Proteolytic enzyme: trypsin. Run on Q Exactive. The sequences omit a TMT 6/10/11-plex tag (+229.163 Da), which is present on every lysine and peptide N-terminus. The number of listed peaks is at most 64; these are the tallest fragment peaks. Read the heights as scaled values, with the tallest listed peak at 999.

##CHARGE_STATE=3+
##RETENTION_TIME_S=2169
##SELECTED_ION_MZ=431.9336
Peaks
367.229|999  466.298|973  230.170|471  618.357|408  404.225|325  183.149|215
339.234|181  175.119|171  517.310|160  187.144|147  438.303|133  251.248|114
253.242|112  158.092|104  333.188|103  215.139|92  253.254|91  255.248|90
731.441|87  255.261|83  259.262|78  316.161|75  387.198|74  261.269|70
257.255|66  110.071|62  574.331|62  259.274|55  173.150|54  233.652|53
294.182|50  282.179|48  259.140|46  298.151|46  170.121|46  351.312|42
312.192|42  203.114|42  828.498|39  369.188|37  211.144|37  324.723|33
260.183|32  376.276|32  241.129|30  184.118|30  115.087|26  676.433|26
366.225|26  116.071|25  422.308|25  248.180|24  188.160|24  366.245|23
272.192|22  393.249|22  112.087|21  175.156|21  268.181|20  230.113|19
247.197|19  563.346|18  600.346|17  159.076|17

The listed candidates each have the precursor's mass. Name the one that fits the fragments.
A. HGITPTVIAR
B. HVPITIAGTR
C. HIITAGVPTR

B, HVPITIAGTR.

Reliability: 0.99
Ions assigned: 175.119: y(1), 333.188: y(3), 404.225: y(4), 517.310: y(5), 618.357: y(6), 731.441: y(7), 366.225: y(7)^2, 828.498: y(8), 367.229: b(1), 184.118: b(1)^2, 466.298: b(2), 233.652: b(2)^2, 563.346: b(3), 282.179: b(3)^2, 676.433: b(4), 158.092: y(1)-NH3, 259.140: y(2)-NH3, 316.161: y(3)-NH3, 387.198: y(4)-NH3, 600.346: y(6)-H2O, 339.234: a(1), 438.303: a(2), 159.076: int(GT), 183.149: int(PI-CO), 187.144: int(IT-CO), 211.144: int(PI), 215.139: int(IT), 230.113: int(AGT), 294.182: int(PIT-H2O), 312.192: int(PIT), 110.071: immonium H, 112.087: immonium R-NH3, 230.170: intact tag